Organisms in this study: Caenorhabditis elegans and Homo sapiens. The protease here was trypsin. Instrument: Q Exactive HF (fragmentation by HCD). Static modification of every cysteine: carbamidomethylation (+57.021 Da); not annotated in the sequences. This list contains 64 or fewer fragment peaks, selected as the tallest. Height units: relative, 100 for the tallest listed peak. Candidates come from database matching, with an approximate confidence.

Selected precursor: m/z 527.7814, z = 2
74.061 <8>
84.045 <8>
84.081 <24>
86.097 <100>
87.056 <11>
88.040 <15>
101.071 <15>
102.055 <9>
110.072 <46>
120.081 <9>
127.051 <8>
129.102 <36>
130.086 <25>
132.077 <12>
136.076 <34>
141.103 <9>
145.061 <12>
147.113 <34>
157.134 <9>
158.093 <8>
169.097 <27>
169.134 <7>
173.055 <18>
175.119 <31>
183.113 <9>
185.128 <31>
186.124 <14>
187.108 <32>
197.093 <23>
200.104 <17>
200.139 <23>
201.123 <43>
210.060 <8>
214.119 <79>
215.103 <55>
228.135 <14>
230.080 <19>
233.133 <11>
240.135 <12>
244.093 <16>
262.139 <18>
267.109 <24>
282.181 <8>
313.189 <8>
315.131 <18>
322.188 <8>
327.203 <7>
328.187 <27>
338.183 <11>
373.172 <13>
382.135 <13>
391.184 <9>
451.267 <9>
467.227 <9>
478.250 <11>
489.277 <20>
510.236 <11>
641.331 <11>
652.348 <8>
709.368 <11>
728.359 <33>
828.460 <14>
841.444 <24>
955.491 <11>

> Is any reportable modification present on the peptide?
No.

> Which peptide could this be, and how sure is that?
{"VNLSIHEDK": "firm, 99%"}

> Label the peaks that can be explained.
* 147.113 = y1+
* 262.139 = y2+
* 391.184 = y3+
* 641.331 = y5+
* 728.359 = y6+
* 841.444 = y7+
* 955.491 = y8+
* 478.250 = y8++
* 214.119 = b2+
* 327.203 = b3+
* 129.102 = y1-H2O+
* 130.086 = y1-NH3+
* 373.172 = y3-H2O+
* 510.236 = y4-H2O+
* 197.093 = b2-NH3+
* 186.124 = a2+
* 338.183 = int. SIH
* 382.135 = int. HED
* 451.267 = int. LSIH
* 467.227 = int. SIHE
* 84.045 = imm(E-H2O)
* 84.081 = imm(K-NH3)
* 86.097 = imm(L/I)
* 87.056 = imm(N)
* 88.040 = imm(D)
* 102.055 = imm(E)
* 110.072 = imm(H)